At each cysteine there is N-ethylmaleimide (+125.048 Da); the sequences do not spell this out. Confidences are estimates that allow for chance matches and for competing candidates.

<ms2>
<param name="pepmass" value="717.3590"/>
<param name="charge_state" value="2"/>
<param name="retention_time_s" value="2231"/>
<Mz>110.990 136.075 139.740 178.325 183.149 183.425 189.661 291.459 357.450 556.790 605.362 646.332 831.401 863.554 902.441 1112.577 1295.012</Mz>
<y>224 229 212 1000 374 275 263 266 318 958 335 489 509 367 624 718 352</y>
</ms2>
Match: AYSPLANAGGASAAGR, probability 90%
Calculated monoisotopic mass: 1432.7059 Da | Bonds covered: 4 of 15 | Measured neutral mass: 1432.703 Da | Cleavage: one end was not made by the enzyme
Marked peaks: {"y_8+": 646.332, "y_10+": 831.401, "y_13+": 1112.577, "y_13++": 556.790, "b_10+": 902.441, "imm(Y)": 136.075}

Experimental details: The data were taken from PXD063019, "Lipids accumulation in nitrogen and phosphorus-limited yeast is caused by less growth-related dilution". Organisms in this study: Yarrowia lipolytica and Rhodotorula toruloides. Sample conditions: strain: IFO0880; material: cells; method: label-free data-dependent acquisition, Orbitrap Fusion Lumos. Digestion of the proteins employed trypsin. MS/MS fragmentation: HCD.